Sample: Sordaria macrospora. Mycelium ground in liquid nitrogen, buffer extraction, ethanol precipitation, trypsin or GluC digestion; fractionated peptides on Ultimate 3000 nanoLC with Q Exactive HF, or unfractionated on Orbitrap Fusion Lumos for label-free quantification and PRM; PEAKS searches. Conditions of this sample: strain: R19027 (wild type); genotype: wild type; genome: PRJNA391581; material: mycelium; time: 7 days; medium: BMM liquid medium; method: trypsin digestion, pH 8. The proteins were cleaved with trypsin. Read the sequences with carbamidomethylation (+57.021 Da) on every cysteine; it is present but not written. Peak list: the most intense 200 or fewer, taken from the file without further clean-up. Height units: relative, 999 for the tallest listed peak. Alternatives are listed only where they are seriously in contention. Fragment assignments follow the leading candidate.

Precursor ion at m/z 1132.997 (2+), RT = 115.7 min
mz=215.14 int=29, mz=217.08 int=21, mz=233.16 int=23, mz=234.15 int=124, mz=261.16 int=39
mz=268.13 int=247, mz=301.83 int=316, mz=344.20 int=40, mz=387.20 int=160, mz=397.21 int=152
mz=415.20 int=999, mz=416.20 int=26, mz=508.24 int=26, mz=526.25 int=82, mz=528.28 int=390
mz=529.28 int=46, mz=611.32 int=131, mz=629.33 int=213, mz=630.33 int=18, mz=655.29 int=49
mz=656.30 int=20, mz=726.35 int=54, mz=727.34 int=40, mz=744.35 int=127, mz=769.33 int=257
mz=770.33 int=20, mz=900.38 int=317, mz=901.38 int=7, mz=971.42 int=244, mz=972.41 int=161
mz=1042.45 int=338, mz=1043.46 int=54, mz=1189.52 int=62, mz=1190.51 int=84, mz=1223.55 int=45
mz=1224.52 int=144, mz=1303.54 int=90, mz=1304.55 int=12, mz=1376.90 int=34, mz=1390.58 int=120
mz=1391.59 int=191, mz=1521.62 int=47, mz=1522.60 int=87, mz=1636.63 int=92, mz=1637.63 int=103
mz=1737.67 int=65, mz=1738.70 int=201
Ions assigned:
415.20  b(4)
528.28  b(5)
1042.45  y(9)
900.38  y(7)
769.33  y(6)
268.13  b(3)
971.42  y(8)
629.33  b(6)
387.20  a(4)
397.21  y(3)
611.32  b(6)-18
744.35  b(7)
234.15  y(2)
1390.58  y(12)
526.25  y(4)
1189.52  y(10)
1043.46  y(9) M+1
726.35  b(7)-18
655.29  y(5)
1521.62  y(13)
529.28  b(5) M+1
1223.55  b(11)
261.16  int(FL)
215.14  int(LT)
508.24  y(4)-18
416.20  b(4) M+1
233.16  int(FL-28)
217.08  int(TD)
656.30  y(5) M+1
630.33  b(6) M+1
901.38  y(7) M+1
Call: VN[Ammonia-loss]AFLTDMSNFAAMNEEYSK (prob. 70%)
Neutral mass: 2263.979 Da